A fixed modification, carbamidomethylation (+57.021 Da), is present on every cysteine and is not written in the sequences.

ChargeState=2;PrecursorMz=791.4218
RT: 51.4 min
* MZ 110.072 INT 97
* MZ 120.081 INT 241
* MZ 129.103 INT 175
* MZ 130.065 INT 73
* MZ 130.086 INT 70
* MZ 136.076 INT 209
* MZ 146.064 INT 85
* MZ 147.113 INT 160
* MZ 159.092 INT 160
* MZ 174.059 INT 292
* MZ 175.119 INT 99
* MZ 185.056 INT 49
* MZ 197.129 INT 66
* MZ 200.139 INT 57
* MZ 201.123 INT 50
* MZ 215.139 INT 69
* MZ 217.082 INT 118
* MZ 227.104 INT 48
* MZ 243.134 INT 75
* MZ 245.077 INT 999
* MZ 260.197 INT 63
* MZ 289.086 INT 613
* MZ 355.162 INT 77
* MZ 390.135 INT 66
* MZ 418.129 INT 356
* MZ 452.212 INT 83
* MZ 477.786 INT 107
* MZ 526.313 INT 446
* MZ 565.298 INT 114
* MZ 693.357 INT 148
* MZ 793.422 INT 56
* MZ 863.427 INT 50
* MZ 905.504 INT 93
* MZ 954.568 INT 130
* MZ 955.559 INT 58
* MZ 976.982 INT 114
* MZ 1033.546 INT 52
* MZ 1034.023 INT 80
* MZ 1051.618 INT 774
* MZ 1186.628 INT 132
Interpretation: [Acetyl]-MDELPPEQIQVLK, 0.99
Formula: C70H116N16O23S; Monoisotopic mass: 1580.8120 Da; Mass error: +10.8 ppm; Intensity explained: 74%; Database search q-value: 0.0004; Order taken from the database: P6-V11
Matched peaks: 147.113 [y1]; 260.197 [y2]; 954.568 [y8]; 477.786 [y8++]; 1051.618 [y9]; 526.313 [y9++]; 174.059 [b1]; 289.086 [b2]; 418.129 [b3]; 129.103 [y1-H2O]; 130.086 [y1-NH3]; 146.064 [a1]; 390.135 [a3]; 215.139 [int(EL-CO)]; 217.082 [int(DE-CO)]; 227.104 [int(PE)]; 243.134 [int(EL)]; 245.077 [int(DE)]; 355.162 [int(PEQ)]; 452.212 [int(PPEQ)]; 565.298 [int(PPEQI)]; 693.357 [int(PPEQIQ)]

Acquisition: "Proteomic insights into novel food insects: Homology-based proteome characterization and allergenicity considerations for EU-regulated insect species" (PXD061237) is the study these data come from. Enzyme used for proteolysis: trypsin. The spectra were recorded on Q Exactive HF.